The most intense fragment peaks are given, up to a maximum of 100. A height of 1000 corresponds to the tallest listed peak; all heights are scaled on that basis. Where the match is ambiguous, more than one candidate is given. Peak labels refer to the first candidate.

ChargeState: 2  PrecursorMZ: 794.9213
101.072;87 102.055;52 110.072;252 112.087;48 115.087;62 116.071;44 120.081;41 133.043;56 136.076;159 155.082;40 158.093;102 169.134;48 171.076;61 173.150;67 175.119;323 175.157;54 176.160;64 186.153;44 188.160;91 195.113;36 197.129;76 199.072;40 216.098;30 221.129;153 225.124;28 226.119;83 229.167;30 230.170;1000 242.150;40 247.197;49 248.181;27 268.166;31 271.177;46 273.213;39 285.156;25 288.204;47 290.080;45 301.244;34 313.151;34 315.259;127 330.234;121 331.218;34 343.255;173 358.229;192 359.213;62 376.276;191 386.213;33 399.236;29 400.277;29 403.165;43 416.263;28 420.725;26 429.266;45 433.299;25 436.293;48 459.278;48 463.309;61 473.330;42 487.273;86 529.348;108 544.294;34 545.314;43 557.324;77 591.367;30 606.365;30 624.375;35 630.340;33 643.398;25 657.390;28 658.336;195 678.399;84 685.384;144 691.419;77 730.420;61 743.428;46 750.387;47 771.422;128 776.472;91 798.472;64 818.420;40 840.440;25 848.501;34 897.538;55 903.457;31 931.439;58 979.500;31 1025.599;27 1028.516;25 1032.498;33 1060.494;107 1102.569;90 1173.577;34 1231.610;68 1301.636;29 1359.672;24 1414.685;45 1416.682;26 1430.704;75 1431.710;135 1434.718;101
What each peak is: 175.119 y1 +R; 288.204 y2 +I; 416.263 y3 +Q; 529.348 y4 +L; 818.420 y6 +C[Carbamidomethyl]E; 1102.569 y9 +GNL; 1231.610 y10 +E; 358.229 b1 +[TMT6plex]-Q; 487.273 b2 +E; 544.294 b3 +G; 658.336 b4 +N; 771.422 b5 +L; 1060.494 b7 +C[Carbamidomethyl]E; 1173.577 b8 +L; 1301.636 b9 +Q; 158.093 y1-17; 271.177 y2-17; 399.236 y3-17; 1028.516 y8-17; 330.234 a1; 459.278 a2; 630.340 a4; 743.428 a5; 1032.498 a7; 285.156 GNL internal; 403.165 LC[Carbamidomethyl]E internal; 101.072 immonium Q; 102.055 immonium E; 112.087 immonium R-17; 133.043 immonium C(cam); 230.170 whole tag
Best hit: [TMT6plex]-QEGNLC[Carbamidomethyl]ELQIR (confident)
PTMs: a TMT 6/10/11-plex tag on the N-terminus and carbamidomethylation on C6
Error: +2.4 ppm
Share of listed intensity explained: 44%
Cleavages seen: 9 of 10
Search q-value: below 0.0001
From protein: Obscurin (Obscn, A2AAJ9)
Residues whose order the peaks leave open: C6-E7

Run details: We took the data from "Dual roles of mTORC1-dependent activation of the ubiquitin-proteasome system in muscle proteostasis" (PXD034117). Sample organism: Mus musculus. Sample details: material: skeletal muscle. Digestion: trypsin. Instrument | Q Exactive HF.